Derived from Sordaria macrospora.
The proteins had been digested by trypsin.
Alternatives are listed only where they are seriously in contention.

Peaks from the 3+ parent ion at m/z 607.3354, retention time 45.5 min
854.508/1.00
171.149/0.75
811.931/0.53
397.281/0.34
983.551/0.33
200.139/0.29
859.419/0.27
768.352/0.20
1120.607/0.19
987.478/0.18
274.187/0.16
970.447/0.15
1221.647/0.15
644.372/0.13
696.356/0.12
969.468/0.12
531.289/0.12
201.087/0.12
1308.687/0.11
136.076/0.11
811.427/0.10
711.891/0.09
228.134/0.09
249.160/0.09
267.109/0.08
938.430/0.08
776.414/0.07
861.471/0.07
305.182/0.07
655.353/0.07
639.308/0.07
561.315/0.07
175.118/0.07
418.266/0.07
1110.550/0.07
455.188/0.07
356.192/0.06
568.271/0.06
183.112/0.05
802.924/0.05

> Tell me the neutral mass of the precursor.
1818.984 Da [(m/z − 1.00728) × 3].

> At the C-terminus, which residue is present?
R, that is, arginine.

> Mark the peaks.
{"175.118": "y(1)", "274.187": "y(2)", "531.289": "y(4)", "644.372": "y(5)", "854.508": "y(7)", "983.551": "y(8)", "1120.607": "y(9)", "1221.647": "y(10)", "1308.687": "y(11)", "811.427": "y(14)^2+", "171.149": "a(2)", "201.087": "internal-AE", "267.109": "internal-HE", "455.188": "internal-STHE"}

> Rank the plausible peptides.
1. VVAEISTHEPIIQEVR (prob. 99%)

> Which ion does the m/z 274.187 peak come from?
The peak at m/z 274.187 comes from y(2), that is, the last 2 residues (VR), charge 1+.

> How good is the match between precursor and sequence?
Error in ppm: +0.2 (calculated m/z 607.3353).